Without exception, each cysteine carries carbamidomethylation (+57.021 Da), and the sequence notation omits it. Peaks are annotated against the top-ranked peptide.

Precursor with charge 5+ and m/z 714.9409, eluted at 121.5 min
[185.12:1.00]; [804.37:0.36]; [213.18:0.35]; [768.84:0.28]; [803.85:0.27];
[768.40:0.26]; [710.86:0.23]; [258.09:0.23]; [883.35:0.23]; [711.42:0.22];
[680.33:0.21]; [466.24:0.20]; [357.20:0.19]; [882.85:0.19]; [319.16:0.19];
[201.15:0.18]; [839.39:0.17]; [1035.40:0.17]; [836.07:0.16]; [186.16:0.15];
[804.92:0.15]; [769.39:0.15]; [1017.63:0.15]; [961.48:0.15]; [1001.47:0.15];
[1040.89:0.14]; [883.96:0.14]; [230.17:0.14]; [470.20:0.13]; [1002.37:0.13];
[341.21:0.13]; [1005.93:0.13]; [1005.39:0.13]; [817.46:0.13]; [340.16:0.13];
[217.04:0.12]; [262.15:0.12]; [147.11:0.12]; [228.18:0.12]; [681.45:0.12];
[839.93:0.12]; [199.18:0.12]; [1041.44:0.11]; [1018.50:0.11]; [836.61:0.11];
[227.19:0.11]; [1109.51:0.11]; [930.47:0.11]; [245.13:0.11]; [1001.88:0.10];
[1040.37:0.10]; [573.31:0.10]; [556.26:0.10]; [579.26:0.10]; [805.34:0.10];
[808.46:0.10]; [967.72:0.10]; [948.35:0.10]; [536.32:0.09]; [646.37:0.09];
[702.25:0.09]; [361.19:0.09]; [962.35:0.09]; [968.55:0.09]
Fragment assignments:
ion	m/z
y1+ +K	147.11
y2+ +D	262.15
y3+ +G	319.16
y4+ +F	466.24
y5+ +L	579.26
y6+ +T	680.33
y7+ +H	817.46
y8+ +L	930.47
y9+ +S	1017.63
y10++ +K	573.31
y12++ +CD	710.86
y14++ +AN(+0.98)	804.37
y16++ +SA	882.85
b2+ +LV	213.18
b3+ +Q	341.21
b4+ +E	470.20
y2-NH3+	245.13
a2+	185.12
b7-NH3+ or y13++	768.40
b15++ or y15++	839.39
y6+ 13C	681.45
Sequence: LVQEVTDFAKTCVADESAAN(+0.98)CDKSLHTLFGDK
ID confidence: 95%
Mods: deamidation on N20 | Calculated monoisotopic mass: 3569.6654 Da | Mass error: +0.8 ppm | Bond coverage: 16 of 31 | Protein: Albumin (Alb, P07724) | Position in protein: 66-97 | Species: Mus musculus | Precursor neutral mass: 3569.668 Da | Order taken from the database: L1-V2, V5-E16, S17-A18, A19-N20, C21-D22

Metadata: Source organism: Mus musculus. The peptides result from digestion with trypsin. Fragments were measured at unit resolution, so match them within 0.5 m/z.